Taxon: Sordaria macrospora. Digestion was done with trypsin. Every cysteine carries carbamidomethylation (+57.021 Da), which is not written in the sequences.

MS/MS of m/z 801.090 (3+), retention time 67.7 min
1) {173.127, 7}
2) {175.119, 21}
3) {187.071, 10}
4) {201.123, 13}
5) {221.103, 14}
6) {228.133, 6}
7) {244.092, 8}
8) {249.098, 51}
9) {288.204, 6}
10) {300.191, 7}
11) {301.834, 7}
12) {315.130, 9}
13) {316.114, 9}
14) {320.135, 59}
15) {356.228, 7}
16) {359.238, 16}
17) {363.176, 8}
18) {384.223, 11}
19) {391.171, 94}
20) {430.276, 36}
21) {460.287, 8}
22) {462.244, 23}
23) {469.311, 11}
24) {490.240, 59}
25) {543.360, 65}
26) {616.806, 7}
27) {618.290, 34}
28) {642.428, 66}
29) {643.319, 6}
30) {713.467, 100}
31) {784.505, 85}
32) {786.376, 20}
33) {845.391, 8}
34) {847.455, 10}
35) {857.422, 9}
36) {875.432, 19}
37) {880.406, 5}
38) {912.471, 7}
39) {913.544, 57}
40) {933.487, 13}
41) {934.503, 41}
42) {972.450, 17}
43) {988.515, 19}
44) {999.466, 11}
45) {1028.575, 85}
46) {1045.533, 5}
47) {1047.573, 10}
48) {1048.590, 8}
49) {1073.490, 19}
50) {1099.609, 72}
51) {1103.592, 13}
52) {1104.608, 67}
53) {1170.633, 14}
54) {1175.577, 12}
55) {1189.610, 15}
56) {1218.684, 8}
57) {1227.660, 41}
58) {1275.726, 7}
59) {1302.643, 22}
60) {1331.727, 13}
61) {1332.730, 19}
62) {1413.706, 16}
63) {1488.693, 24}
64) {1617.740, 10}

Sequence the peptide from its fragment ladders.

Neutral mass 2400.248 Da (precursor m/z 801.090, 3+).

y series, C-terminal residue first, counted from water plus a proton (19.018):
y1 175.119: +156.101 = R
y2 288.204: +113.085 = L/I
y3 359.238: +71.034 = A
y4 430.276: +71.038 = A
y5 543.360: +113.084 = L/I
y6 642.428: +99.068 = V
y7 713.467: +71.039 = A
y8 784.505: +71.038 = A
y9 913.544: +129.039 = E
y10 1028.575: +115.031 = D
y11 1099.609: +71.034 = A
y12 1170.633: +71.024 = A
y13 1227.660: +57.027 = G
y15 1413.706: +186.046 = a gap that may be A + D, or E + G (this step gives no order)
MH+ minus the last y ion: 987.55 = residues not identified by this step

For the b series, read from the N-terminus and start from a proton (1.007):
b2 249.098: +248.091 = a gap that may be M(+15.99) + T (this step gives no order)
b3 320.135: +71.037 = A
b4 391.171: +71.036 = A
b5 490.240: +99.069 = V
b6 618.290: +128.050 = Q
b8 875.432: +257.142 = a gap that may be E + K, or R + T (this step gives no order)
b9 988.515: +113.083 = L/I
b10 1045.533: +57.018 = G
b? 1302.643: +257.110 = a gap that may be A + W, or E + Q (this step gives no order)
b? 1488.693: +186.050 = a gap that may be A + D, or E + G (this step gives no order)
b? 1617.740: +129.047 = E

Given the precursor mass, the b ion at 1045.533 and the y ion at 1227.660 break bonds that are 129.07 apart: E

That gives [248.091 Da]AAVQ[257.142 Da]LGEGAADEAAVLAALR; these steps do not settle the rest. Read L as L or I.

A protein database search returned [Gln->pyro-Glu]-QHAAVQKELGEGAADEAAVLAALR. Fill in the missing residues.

248.091: [Gln->pyro-Glu]-QH, 248.091 by calculation
257.142: KE, 257.138 by calculation
Peptide mass: 2400.240 Da (calculated).

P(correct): 0.99
Matched peaks:
175.12 y1
187.07 GE internal
221.10 a2
228.13 VQ internal
244.09 GEG internal
249.10 b2
288.20 y2
315.13 GEGA internal
316.11 ADE internal
320.14 b3
356.23 VQK internal
359.24 y3
363.18 a4
391.17 b4
430.28 y4
462.24 a5
490.24 b5
543.36 y5
618.29 b6
642.43 y6
643.32 b13-NH3²⁺
713.47 y7
784.51 y8
857.42 b8-H2O
875.43 b8
880.41 b18²⁺
913.54 y9
988.52 b9
1028.58 y10
1045.53 b10
1099.61 y11
1170.63 y12
1227.66 y13
1302.64 b13
1413.71 y15
1488.69 b15
1617.74 b16